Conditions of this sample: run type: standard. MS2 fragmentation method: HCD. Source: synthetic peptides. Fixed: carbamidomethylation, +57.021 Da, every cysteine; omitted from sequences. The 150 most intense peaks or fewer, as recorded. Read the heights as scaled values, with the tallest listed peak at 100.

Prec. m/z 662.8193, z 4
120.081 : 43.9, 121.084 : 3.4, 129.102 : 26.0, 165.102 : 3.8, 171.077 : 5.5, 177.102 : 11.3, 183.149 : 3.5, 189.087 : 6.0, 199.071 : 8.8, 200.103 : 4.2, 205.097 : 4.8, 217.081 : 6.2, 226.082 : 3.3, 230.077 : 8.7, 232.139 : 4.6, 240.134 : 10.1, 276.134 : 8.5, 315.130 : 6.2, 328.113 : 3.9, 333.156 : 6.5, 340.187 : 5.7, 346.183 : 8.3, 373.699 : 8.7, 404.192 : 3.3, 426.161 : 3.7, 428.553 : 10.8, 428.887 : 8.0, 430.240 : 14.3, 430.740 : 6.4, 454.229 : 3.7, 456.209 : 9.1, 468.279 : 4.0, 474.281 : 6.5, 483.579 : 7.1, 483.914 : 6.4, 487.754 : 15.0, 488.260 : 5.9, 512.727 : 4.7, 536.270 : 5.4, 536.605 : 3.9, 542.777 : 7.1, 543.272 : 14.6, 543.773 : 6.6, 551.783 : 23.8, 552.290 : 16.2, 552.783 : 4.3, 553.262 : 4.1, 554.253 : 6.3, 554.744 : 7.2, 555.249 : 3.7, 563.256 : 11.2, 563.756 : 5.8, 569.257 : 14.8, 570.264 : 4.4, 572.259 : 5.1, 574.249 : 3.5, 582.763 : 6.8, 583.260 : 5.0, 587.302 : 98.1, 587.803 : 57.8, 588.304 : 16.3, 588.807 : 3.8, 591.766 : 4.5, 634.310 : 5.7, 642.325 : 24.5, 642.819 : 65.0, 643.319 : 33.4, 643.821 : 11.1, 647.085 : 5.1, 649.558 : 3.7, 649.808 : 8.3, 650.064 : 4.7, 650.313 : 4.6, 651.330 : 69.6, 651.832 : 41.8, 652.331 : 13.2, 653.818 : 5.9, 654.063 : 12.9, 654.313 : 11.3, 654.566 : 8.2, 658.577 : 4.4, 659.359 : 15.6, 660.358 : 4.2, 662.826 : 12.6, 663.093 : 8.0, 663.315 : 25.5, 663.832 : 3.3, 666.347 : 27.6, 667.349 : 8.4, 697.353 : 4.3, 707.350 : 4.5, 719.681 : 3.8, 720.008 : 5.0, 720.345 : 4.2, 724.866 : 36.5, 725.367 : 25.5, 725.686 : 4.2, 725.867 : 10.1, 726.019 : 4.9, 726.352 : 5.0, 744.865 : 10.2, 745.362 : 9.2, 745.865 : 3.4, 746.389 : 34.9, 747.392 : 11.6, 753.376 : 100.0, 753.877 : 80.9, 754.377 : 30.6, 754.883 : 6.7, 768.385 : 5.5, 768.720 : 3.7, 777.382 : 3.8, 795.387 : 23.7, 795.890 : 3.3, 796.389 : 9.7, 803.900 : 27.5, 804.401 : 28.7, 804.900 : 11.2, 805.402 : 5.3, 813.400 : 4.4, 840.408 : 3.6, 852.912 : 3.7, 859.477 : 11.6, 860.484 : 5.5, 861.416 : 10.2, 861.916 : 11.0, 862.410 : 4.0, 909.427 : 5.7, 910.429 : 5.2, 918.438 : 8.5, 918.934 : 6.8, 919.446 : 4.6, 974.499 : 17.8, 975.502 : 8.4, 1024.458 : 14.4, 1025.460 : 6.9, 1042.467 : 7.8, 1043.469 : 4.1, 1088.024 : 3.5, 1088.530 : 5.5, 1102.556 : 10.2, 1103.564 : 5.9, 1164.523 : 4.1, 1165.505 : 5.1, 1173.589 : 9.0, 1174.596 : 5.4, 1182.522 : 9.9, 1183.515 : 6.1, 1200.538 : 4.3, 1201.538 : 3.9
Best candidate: ESEKPLENDTGFQAQDISGQKNGR
Estimated probability: 99%
Intensity explained: 85%
Bond coverage: 19 of 23
Order not shown by the fragments: P5-E7, G19-Q20, G23-R24
Annotation: 120.081 immonium F, 121.084 immonium F isotope, 177.102 GF-CO internal, 189.087 a(2), 199.071 b(2)-H2O, 200.103 QA internal, 205.097 GF internal, 217.081 b(2), 230.077 ND internal, 232.139 y(2), 276.134 FQ internal, 315.130 AQD internal, 328.113 b(3)-H2O, 333.156 GFQ internal, 340.187 PLE internal, 346.183 y(3), 373.699 y(7)^2+, 404.192 GFQA internal, 430.240 y(8)^2+, 430.740 y(8)^2+ isotope, 454.229 PLEN internal, 456.209 b(4)-H2O, 468.279 EKPL internal, 474.281 y(4), 483.579 y(13)^3+, 483.914 y(13)^3+ isotope, 487.754 y(9)^2+, 488.260 y(9)^2+ isotope, 512.727 b(9)-H2O^2+, 536.270 y(15)^3+, 536.605 y(15)^3+ isotope, 542.777 y(10)-H2O^2+, 543.272 y(10)-NH3^2+, 543.773 y(10)-NH3^2+ isotope, 551.783 y(10)^2+, 552.290 y(10)^2+ isotope, 553.262 b(5)-H2O, 563.256 b(10)-H2O^2+, 563.756 b(10)-H2O^2+ isotope, 569.257 PLEND internal, 570.264 PLEND internal isotope, 572.259 b(10)^2+, 587.302 y(11)^2+, 587.803 y(11)^2+ isotope, 588.304 y(11)^2+ 2nd isotope, 588.807 y(11)^2+ 3rd isotope, 591.766 b(11)-H2O^2+, 642.325 y(6)-NH3, 642.819 y(12)-NH3^2+, 643.319 y(12)-NH3^2+ isotope, 643.821 y(12)-NH3^2+ 2nd isotope, 651.330 y(12)^2+, 651.832 y(12)^2+ isotope, 652.331 y(12)^2+ 2nd isotope, 659.359 y(6), 660.358 y(6) isotope, 666.347 b(6)-H2O, 667.349 b(6)-H2O isotope, 724.866 y(13)^2+, 725.367 y(13)^2+ isotope, 725.686 y(20)^3+, 725.867 y(13)^2+ 2nd isotope, 726.019 y(20)^3+ isotope, 726.352 y(20)^3+ 2nd isotope, 744.865 y(14)-NH3^2+, 745.362 y(14)-NH3^2+ isotope, 745.865 y(14)-NH3^2+ 2nd isotope, 746.389 y(7), 747.392 y(7) isotope, 753.376 y(14)^2+, 753.877 y(14)^2+ isotope, 754.377 y(14)^2+ 2nd isotope, 754.883 y(14)^2+ 3rd isotope, 768.385 y(21)^3+, 768.720 y(21)^3+ isotope, 795.387 b(7)-H2O, 796.389 b(7)-H2O isotope, 803.900 y(15)^2+, 804.401 y(15)^2+ isotope, 804.900 y(15)^2+ 2nd isotope, 805.402 y(15)^2+ 3rd isotope, 813.400 b(7), 840.408 y(23)^3+, 859.477 y(8), 860.484 y(8) isotope, 861.416 y(16)^2+, 861.916 y(16)^2+ isotope, 862.410 y(16)^2+ 2nd isotope, 909.427 b(8)-H2O, 910.429 b(8)-H2O isotope, 918.438 y(17)^2+, 918.934 y(17)^2+ isotope, 974.499 y(9), 975.502 y(9) isotope, 1024.458 b(9)-H2O, 1025.460 b(9)-H2O isotope, 1042.467 b(9), 1043.469 b(9) isotope, 1088.024 y(20)^2+, 1088.530 y(20)^2+ isotope, 1102.556 y(10), 1103.564 y(10) isotope, 1173.589 y(11), 1174.596 y(11) isotope, 1182.522 b(11)-H2O, 1183.515 b(11)-H2O isotope, 1200.538 b(11), 1201.538 b(11) isotope